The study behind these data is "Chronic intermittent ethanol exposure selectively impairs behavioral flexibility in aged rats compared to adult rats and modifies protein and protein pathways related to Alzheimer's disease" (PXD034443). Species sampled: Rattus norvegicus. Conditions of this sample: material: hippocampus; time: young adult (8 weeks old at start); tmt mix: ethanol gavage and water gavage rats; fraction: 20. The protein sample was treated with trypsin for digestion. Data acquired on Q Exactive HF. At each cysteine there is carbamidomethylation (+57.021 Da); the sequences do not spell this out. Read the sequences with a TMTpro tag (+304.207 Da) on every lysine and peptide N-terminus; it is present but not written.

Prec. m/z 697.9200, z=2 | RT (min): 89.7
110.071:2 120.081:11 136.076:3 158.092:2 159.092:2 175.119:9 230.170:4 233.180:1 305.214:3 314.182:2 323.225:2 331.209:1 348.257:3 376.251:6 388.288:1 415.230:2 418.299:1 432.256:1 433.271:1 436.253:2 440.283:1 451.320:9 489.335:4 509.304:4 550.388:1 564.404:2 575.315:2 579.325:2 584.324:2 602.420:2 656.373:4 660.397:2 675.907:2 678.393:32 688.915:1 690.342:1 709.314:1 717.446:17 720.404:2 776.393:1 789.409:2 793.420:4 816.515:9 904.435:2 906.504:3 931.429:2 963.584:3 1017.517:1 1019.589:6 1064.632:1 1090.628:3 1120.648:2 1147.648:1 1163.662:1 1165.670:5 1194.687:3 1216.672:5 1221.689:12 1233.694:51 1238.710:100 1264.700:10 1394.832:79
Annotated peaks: 175.119 is y1, 331.209 is y3, 432.256 is y4, 579.325 is y5, 678.393 is y6, 793.420 is y7, 906.504 is y8, 1019.589 is y9, 376.251 is b1, 489.335 is b2, 602.420 is b3, 717.446 is b4, 816.515 is b5, 963.584 is b6, 1064.632 is b7, 158.092 is y1-NH3, 314.182 is y3-NH3, 415.230 is y4-NH3, 776.393 is y7-NH3, 348.257 is a1, 688.915 is prec-H2O++, 1394.832 is prec, 120.081 is imm F, 305.214 is intact tag
Top candidate: ALLDVFTGVR, high
Mods: only the fixed ones
Monoisotopic mass: 1393.8254 Da
Mass error: +0.0 ppm
Taxon: Rattus norvegicus
Neutral mass: 1393.825 Da